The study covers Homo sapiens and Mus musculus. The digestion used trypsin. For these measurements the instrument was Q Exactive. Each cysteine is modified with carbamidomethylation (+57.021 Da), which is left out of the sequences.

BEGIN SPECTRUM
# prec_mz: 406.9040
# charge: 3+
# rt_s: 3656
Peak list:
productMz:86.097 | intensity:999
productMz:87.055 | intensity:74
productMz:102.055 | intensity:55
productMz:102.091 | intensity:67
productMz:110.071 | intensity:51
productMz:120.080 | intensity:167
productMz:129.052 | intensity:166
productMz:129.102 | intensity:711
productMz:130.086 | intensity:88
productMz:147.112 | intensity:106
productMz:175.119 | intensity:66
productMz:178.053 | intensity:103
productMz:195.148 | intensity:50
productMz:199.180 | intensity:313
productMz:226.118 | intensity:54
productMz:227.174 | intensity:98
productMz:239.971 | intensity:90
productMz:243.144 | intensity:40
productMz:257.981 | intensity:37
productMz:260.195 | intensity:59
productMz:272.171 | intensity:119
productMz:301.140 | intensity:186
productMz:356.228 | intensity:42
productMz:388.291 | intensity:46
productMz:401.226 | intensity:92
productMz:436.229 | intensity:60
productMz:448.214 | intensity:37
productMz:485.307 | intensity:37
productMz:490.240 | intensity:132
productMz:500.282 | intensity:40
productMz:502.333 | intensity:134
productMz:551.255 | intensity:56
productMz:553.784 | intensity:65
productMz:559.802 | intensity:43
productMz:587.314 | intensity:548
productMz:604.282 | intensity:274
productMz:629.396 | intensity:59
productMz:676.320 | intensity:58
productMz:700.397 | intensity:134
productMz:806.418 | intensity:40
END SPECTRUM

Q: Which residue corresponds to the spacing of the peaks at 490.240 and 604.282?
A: Taking the difference yields 114.042, in agreement with asparagine (N), residue mass 114.043.

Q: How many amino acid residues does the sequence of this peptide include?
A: It has 10 residues.

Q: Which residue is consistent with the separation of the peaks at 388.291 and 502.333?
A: The observed gap, 114.042, agrees with the residue mass of asparagine (N), 114.043.

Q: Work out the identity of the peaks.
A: y1 +K (147.11), y2 +L (260.20), y3 +K (388.29), y4 +N (502.33), b4 (490.24), b5 +N (604.28), y1-H2O (129.10), y1-NH3 (130.09), y4-NH3 (485.31), p-NH3(3+) (401.23), int LNK (356.23), imm L/I (86.10), imm N (87.06), imm F (120.08)

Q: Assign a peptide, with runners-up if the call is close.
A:
1) FRADNLNKLK 99%

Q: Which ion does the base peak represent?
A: m/z 86.097 is due to imm L/I, that is, the immonium ion of leucine or isoleucine.

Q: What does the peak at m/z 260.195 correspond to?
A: That peak, m/z 260.195, is y2: the last 2 residues (LK), charge 1+.

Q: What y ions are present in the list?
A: y1, y2, y3 and y4.